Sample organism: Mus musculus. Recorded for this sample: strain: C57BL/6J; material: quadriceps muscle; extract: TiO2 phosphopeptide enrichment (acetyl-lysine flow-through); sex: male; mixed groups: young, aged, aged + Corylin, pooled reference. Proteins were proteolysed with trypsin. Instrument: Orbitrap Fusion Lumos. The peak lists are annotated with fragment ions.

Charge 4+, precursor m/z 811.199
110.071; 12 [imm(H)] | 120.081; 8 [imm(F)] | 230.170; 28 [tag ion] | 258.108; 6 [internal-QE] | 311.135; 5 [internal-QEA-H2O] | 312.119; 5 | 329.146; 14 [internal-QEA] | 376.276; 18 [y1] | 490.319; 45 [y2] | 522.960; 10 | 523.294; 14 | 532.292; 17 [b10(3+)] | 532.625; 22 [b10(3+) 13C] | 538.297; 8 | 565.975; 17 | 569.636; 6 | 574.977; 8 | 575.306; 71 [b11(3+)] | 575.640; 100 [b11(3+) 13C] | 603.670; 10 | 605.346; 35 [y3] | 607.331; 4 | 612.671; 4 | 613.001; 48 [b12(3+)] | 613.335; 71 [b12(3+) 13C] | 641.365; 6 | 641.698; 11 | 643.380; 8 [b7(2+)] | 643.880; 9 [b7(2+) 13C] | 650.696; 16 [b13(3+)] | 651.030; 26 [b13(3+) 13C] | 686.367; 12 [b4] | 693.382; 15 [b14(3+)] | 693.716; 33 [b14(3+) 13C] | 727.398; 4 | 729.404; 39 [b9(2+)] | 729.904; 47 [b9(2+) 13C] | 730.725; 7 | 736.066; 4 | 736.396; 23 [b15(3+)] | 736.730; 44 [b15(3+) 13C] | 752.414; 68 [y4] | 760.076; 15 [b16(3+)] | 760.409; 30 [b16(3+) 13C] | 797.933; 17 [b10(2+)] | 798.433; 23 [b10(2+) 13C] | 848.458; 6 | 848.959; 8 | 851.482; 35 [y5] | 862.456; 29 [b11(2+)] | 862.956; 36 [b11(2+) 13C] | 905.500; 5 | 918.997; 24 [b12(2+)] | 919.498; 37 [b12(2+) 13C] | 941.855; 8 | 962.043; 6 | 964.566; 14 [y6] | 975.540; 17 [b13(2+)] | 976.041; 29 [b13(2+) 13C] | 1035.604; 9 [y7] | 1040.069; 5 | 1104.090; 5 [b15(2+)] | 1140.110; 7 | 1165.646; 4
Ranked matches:
1) (+229.16)-NNIDK(+229.16)LEGDHQ(+0.98)LIQEALVFDNK(+229.16) | very likely
PTMs: a TMT 6/10/11-plex tag on the N-terminus, a TMT 6/10/11-plex tag on K5, deamidation on Q11 and a TMT 6/10/11-plex tag on K22 | Molecular formula: C135[13C]12H236N33[15N]3O45 | Calculated monoisotopic mass: 3240.7599 Da | Intensity explained: 87% | Bond coverage: 15 of 21 | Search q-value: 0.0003 | Protein: Alpha-actinin-2 (Actn2, Q9JI91) | Precursor neutral mass: 3240.767 Da | Order not shown by the fragments: N1-D4, K5-E7, G8-D9